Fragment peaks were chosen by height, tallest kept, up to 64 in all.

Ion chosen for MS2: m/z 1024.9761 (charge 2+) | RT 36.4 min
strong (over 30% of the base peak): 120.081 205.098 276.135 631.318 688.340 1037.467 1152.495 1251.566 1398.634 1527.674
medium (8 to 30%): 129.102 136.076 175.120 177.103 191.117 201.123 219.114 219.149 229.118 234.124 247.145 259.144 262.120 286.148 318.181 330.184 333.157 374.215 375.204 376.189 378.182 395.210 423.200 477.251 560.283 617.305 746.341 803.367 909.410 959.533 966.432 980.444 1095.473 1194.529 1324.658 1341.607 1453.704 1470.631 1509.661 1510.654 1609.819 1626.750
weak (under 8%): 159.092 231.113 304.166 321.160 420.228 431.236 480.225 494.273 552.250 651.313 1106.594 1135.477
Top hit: GFAFVEFVDAYDAGE[Carbamidomethyl]AQR - 70% or GFAFVEFVDAYD[Carbamidomethyl]AGEAQR - 5% or anything else - 25%
Localization is not certain.
Measured neutral mass: 2047.938 Da
Peak annotations for the first candidate:
y1: 175.120
y3: 374.215
y4: 560.283
y5: 617.305
y6: 688.340
y7: 803.367
y8: 966.432
y9: 1037.467
y10: 1152.495
y11: 1251.566
y12: 1398.634
y13: 1527.674
y14: 1626.750
b2: 205.098
b3: 276.135
b4: 423.200
b6: 651.313
y10-NH3: 1135.477
y13-H2O: 1509.661
y13-NH3: 1510.654
a2: 177.103
a4: 395.210
int FA-CO: 191.117
int VE-CO: 201.123
int FA: 219.114
int FV-CO: 219.149
int VE: 229.118
int FV: 247.145
int AFV: 318.181
int FVE: 376.189
immonium F: 120.081
immonium Y: 136.076

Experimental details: Material from Arabidopsis thaliana was analysed. The sample: strain: Col-0; extract: anti-FLAG immunoprecipitation of pupylated proteins. Protease: trypsin. MS instrument: Orbitrap Fusion Lumos | fragmentation: HCD.